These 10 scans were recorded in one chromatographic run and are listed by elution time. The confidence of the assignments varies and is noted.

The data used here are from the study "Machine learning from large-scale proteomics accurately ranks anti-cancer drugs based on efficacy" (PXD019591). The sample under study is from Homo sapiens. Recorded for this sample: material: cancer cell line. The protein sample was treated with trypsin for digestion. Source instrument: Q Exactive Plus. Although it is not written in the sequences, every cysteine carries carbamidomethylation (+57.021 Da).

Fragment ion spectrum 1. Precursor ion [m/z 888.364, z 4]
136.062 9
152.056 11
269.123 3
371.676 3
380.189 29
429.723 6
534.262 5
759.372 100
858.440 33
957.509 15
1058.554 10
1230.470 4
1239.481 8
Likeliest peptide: SS[Phospho]S[Phospho]QRSPS[Phospho]PGPNHTSNSSNASNATVVPQNSSAR
Conf.: very weak, 5%
Alternatives: S[Phospho]S[Phospho]SQRSPS[Phospho]PGPNHTSNSSNASNATVVPQNSSAR (very weak, 5%); S[Phospho]S[Phospho]SQRS[Phospho]PSPGPNHTSNSSNASNATVVPQNSSAR (very weak, 5%); S[Phospho]SS[Phospho]QRSPS[Phospho]PGPNHTSNSSNASNATVVPQNSSAR (very weak, 5%)
Fragment annotation for the leading candidate:
269.123: int. GPN
371.676: y7-17^2+
380.189: y7^2+
429.723: y8^2+
534.262: y5
759.372: y7
858.440: y8
957.509: y9
1058.554: y10

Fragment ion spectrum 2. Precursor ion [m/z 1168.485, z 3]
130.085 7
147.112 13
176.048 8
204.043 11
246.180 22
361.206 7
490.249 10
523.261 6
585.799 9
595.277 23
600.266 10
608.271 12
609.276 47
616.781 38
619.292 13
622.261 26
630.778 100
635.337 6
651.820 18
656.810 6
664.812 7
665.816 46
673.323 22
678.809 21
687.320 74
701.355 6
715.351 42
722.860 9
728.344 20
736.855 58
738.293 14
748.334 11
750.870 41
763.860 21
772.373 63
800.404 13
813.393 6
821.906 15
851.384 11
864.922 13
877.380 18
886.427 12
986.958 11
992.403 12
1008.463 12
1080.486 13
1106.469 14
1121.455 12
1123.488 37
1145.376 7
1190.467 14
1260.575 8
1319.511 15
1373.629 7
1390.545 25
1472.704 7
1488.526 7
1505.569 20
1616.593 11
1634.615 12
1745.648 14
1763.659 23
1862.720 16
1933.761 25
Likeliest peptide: EAPGGGSDRDTPSPGGVSESGSEDGLYECHHCAK picked at isotope +1
Conf.: very weak, 35%
Fragment annotation:
130.085: y1-17
147.112: y1
600.266: y9-18^2+
877.380: b19^2+
1106.469: b24-17^2+
1634.615: b32-17^2+

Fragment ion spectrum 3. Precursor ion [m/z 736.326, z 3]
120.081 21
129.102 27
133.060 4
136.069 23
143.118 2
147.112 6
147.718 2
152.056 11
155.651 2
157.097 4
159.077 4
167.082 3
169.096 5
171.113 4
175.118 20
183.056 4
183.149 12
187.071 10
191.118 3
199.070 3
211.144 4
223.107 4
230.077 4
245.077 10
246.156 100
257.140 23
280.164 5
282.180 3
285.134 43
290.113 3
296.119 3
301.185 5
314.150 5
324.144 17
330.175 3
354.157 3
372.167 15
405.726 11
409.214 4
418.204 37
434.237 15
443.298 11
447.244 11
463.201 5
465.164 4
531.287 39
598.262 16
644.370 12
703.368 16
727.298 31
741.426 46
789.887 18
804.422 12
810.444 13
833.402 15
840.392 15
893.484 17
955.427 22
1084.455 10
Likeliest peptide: HFSPEELDENTS[Phospho]PLLGDAR
Conf.: very strong, 99%
Protein match: Transforming acidic coiled-coil-containing protein 1 (TACC1, O75410)
Peptide ends: one end was not made by the enzyme
Fragment annotation:
120.081: immonium F
143.118: int. LG-28
159.077: int. DA-28
171.113: int. LG
175.118: y1
183.149: int. PL-28
187.071: int. DA
211.144: int. PL
245.077: int. DE
246.156: y2
257.140: a2
285.134: b2
354.157: b3-18
372.167: b3
405.726: y8-98^2+
418.204: y4
531.287: y5
598.262: b5
644.370: y6
727.298: b6
741.426: y7
810.444: y8-98
840.392: b7
955.427: b8
1084.455: b9

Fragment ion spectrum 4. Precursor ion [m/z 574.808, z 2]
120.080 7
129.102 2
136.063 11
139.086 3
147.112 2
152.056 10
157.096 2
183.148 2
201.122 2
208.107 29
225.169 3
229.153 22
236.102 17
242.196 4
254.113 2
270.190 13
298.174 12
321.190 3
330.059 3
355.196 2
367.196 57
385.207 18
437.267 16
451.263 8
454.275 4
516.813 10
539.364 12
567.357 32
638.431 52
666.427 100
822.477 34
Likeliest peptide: RIPSIVSS[Phospho]PL
Conf.: very strong, 98%
Protein match: Nuclear pore complex protein Nup153 (NUP153, P49790)
Peptide ends: one end was not made by the enzyme
Fragment annotation:
201.122: int. SI
229.153: y2
242.196: a2
270.190: b2
298.174: y3-98
385.207: y4-98
454.275: b4
539.364: a5
567.357: b5
638.431: a6
666.427: b6
822.477: b8-98

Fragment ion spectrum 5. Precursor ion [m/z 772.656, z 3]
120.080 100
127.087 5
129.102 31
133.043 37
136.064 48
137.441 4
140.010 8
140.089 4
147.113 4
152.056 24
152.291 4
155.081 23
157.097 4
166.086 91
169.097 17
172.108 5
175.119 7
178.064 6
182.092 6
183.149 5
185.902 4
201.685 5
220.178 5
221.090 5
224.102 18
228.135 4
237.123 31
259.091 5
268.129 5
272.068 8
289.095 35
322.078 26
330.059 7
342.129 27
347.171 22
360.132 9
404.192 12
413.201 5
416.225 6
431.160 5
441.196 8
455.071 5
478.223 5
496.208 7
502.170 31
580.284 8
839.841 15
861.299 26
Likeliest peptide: GPS[Phospho]PTPEDVSMKEENLCQAF
Conf.: strong, 85%
Protein match: G2/mitotic-specific cyclin-B2 (CCNB2, O95067)
Peptide ends: one end was not made by the enzyme
Fragment annotation:
120.080: immonium F
127.087: a2
133.043: immonium C(cam)
155.081: b2
166.086: y1
224.102: b3-98
228.135: int. NL
237.123: y2
259.091: int. EE
289.095: int. CQ
322.078: b3
342.129: int. PED
347.171: y3-18
360.132: int. CQA
441.196: int. PEDV
502.170: b5-18
839.841: b15^2+
861.299: b8

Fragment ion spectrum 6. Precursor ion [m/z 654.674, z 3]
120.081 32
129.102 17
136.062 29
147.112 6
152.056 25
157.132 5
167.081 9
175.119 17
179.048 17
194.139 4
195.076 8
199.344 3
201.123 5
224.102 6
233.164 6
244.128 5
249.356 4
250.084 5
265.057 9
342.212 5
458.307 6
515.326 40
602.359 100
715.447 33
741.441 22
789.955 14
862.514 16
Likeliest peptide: ESPS[Phospho]PPKPTVFISGVIAR
Conf.: weak, 55%
Alternatives: ES[Phospho]PSPPKPTVFISGVIAR (very weak, 35%)
Protein match: Death-associated protein 1 (DAP, P51397)
Fragment annotation for the leading candidate:
120.081: immonium F
175.119: y1
201.123: int. TV
244.128: int. SGV
265.057: int. PS[Phospho]
342.212: y3-17
458.307: y4
515.326: y5
602.359: y6
715.447: y7
741.441: y14^2+
862.514: y8

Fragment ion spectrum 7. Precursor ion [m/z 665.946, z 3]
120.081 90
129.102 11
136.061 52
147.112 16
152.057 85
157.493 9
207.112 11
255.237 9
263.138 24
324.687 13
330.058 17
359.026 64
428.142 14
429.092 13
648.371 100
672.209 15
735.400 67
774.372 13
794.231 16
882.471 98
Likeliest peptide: DS[Phospho]NEEDSASVFSPSFGLK
Conf.: moderate, 80%
Fragment annotation:
120.081: immonium F
129.102: y1-18
147.112: y1
324.687: y6^2+
428.142: b4-98
648.371: y6
672.209: b6-98
735.400: y7
882.471: y8

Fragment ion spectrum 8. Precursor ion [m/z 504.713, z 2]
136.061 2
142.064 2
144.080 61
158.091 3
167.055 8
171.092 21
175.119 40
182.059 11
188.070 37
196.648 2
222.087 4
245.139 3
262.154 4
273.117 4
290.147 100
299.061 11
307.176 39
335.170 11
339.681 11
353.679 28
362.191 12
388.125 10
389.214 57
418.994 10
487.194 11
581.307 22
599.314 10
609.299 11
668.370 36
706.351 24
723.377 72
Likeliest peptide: IFQS[Phospho]YDR
Conf.: moderate, 70%
Alternatives: IFQSY[Phospho]DR (very weak, 15%)
Fragment annotation for the leading candidate:
158.091: y1-17
175.119: y1
273.117: y2-17
290.147: y2
389.214: b3

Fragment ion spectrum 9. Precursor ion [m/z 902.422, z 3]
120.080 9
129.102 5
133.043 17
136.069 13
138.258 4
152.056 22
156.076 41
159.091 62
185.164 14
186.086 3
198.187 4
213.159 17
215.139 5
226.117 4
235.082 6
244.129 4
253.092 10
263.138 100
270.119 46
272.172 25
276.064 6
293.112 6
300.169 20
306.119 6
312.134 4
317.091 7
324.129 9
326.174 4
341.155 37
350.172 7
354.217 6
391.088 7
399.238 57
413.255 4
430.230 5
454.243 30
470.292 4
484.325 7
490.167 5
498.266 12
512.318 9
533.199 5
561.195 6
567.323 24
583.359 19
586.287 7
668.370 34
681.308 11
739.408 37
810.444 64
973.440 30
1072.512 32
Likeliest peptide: VLWLADCDVSDSSCSSLAATLLANH
Conf.: very strong, 99%
Protein match: Ribonuclease inhibitor (RNH1, P13489)
Peptide ends: one end was not made by the enzyme
Fragment annotation:
133.043: immonium C(cam)
156.076: y1
159.091: immonium W
185.164: a2
186.086: int. AN
213.159: b2
215.139: int. TL
226.117: int. AAT-18
244.129: int. AAT
253.092: y2-17
270.119: y2
276.064: int. DC
300.169: int. LW
324.129: y3-17
326.174: y6-17^2+
341.155: y3
391.088: int. DCD
399.238: b3
413.255: int. LWL
454.243: y4
484.325: a4
512.318: b4
567.323: y5
583.359: b5
668.370: y6
739.408: y7
810.444: y8
973.440: b8
1072.512: b9

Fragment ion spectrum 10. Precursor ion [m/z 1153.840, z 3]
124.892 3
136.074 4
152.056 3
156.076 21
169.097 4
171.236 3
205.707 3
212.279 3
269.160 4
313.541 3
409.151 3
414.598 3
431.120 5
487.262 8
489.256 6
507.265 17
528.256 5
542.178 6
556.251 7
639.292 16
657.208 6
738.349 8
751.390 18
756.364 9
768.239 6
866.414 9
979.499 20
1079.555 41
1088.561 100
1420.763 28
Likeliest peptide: GGQS[Phospho]DDDEDEGVPASYHTVSLQLLDLMHTLH
Conf.: moderate, 80%
Alternatives: GGQSDDDEDEGVPAS[Phospho]YHTVSLQLLDLMHTLH (very weak, 5%)
Protein match: Isoform 2 of Golgi-specific brefeldin A-resistance guanine nucleotide exchange factor 1 (GBF1, Q92538-2)
Fragment annotation for the leading candidate:
136.074: immonium Y
156.076: y1
169.097: int. PA
269.160: y2
489.256: y4-18
507.265: y4
542.178: b6-98
556.251: int. PASYH
657.208: b7-98
751.390: y6
866.414: y7
979.499: y8
1079.555: y19-18^2+
1088.561: y19^2+
1420.763: y12